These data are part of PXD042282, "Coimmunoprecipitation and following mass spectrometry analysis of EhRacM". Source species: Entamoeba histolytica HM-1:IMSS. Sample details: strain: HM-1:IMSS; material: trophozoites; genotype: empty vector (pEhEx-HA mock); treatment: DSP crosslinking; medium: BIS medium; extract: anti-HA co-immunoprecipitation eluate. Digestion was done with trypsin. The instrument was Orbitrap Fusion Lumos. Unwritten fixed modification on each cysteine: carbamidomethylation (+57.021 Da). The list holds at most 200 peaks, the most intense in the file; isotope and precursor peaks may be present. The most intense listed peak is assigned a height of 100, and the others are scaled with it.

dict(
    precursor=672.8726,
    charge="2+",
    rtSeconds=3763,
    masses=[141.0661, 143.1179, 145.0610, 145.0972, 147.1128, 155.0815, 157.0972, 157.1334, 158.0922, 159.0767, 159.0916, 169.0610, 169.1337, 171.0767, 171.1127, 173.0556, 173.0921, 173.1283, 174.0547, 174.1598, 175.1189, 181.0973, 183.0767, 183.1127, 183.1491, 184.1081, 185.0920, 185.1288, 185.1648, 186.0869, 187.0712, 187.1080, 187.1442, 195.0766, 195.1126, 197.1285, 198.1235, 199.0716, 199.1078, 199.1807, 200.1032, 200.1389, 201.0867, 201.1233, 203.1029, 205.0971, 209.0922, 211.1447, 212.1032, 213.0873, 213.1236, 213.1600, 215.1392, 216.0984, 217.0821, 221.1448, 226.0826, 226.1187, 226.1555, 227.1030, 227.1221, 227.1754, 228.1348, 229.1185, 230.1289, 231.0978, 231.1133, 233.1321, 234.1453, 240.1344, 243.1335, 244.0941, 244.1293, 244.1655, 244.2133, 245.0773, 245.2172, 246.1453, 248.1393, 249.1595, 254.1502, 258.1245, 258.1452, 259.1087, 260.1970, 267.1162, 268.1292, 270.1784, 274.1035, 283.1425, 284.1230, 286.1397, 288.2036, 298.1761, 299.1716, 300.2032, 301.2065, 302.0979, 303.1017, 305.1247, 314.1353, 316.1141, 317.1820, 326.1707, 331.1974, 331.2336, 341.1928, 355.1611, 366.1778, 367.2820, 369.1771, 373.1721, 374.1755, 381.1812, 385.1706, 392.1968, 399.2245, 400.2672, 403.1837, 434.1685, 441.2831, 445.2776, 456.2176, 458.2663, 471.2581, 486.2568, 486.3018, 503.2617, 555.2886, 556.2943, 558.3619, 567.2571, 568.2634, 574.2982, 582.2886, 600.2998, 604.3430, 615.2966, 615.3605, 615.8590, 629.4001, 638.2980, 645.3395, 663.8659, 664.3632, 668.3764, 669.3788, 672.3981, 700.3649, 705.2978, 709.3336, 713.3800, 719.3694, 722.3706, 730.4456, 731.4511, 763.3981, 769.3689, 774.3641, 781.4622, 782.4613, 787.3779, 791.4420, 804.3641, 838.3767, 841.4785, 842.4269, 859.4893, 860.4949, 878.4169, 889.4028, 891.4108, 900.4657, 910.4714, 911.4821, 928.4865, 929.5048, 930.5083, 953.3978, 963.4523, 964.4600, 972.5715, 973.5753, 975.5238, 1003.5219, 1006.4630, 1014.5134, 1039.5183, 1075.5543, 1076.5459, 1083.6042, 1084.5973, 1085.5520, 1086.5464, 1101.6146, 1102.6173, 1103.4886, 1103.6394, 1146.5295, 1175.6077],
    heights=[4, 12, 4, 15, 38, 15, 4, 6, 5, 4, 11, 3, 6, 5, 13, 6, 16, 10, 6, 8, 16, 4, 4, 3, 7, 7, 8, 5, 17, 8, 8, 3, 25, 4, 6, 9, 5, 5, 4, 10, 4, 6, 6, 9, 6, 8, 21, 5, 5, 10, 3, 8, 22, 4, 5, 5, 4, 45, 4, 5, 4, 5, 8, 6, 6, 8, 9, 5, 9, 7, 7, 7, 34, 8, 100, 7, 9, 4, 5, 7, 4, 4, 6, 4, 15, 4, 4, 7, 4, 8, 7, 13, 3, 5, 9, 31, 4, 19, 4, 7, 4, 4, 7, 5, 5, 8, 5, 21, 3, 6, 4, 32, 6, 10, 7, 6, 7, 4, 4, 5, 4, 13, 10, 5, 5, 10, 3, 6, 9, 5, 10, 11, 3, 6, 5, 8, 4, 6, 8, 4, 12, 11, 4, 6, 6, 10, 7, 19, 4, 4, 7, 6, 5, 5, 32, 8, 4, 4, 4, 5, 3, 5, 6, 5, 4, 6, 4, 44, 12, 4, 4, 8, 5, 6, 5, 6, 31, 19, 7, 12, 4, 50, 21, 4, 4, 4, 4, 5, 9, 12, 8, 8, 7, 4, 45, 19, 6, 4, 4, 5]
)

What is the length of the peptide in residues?
12 residues in total.

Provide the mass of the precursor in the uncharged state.
From (m/z − 1.00728) × 2 we get 1343.731 Da.

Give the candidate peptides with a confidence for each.
#1 DKELETALNALK (99%)

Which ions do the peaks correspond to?
972.5715: y9, 1101.6146: y10, 226.1187: b2-H2O, 859.4893: y8, 147.1128: y1, 244.1293: b2, 373.1721: b3, 730.4456: y7, 355.1611: b3-H2O, 973.5753: y9 isotope, 1102.6173: y10 isotope, 260.1970: y2, 445.2776: y4, 860.4949: y8 isotope, 629.4001: y6, 558.3619: y5, 486.2568: b4, 299.1716: internal ALN, 731.4511: y7 isotope, 615.3605: y11²⁺, 1083.6042: y10-H2O, 331.2336: y3, 1085.5520: b10, 841.4785: y8-H2O, 664.3632: prec-NH3²⁺, 374.1755: b3 isotope, 663.8659: prec-H2O²⁺, 615.2966: b5, 900.4657: b8, 227.1030: b2-NH3, 787.3779: b7, 1086.5464: b10 isotope, 1014.5134: b9, 615.8590: y11²⁺ isotope, 769.3689: b7-H2O, 227.1221: b2-H2O isotope

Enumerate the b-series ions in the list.
b2, b3, b4, b5, b7, b8, b9 and b10.